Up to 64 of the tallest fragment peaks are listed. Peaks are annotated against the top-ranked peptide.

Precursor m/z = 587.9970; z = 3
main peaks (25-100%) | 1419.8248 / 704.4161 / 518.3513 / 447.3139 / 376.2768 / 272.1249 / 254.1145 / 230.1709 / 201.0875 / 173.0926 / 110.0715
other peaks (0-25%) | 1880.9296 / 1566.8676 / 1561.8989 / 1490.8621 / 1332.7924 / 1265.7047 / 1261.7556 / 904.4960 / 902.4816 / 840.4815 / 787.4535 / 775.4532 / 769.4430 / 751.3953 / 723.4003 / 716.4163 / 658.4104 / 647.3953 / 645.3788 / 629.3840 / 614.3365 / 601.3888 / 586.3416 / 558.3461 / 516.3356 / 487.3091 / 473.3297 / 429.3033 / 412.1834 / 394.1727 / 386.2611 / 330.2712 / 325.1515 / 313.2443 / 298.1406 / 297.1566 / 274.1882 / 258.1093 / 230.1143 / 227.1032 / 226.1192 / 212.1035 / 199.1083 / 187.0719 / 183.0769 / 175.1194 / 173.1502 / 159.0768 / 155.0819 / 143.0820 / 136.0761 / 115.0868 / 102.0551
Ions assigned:
376.2768: y1
447.3139: y2
518.3513: y3
647.3953: y4
704.4161: y5
775.4532: y6
904.4960: y7
1261.7556: y8
1332.7924: y9
1419.8248: y10
1490.8621: y11
1561.8989: y12
201.0875: b2
272.1249: b3
429.3033: y2-H2O
629.3840: y4-H2O
183.0769: b2-H2O
254.1145: b3-H2O
325.1515: b4-H2O
412.1834: b5-H2O
840.4815: b7-H2O
102.0551: a1
173.0926: a2
115.0868: internal AA-CO
143.0820: internal AA
159.0768: internal AS
187.0719: internal GE
212.1035: internal AAS-H2O
230.1143: internal AAS
258.1093: internal EAG
487.3091: internal K(tmt)E
516.3356: internal SAK(tmt)
558.3461: internal AK(tmt)E
645.3788: internal SAK(tmt)E
230.1709: cleaved tag
Candidates, best first:
  EAAASAK(tmt)EAGEAAK(tmt) (99%)
Modified residues: a TMT 6/10/11-plex tag on K7 and a TMT 6/10/11-plex tag on K14
Elemental formula: C69[13C]8H130N18[15N]2O26
Precursor error: +1.0 ppm
Intensity explained: 73%
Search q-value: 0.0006
Protein: Coiled-coil and C2 domain-containing protein 1B (CC2D1B, Q5T0F9)
Protein positions: 179-192
Organism: Homo sapiens
Observed mass: 1760.969 Da

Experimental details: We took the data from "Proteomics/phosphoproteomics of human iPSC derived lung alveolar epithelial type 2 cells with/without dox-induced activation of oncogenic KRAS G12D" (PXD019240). Origin (species): Homo sapiens. The sample was digested using trypsin. Instrument for these spectra: Q Exactive HF-X. Processing: isotope clusters collapsed and converted to charge 1; other peaks left as measured.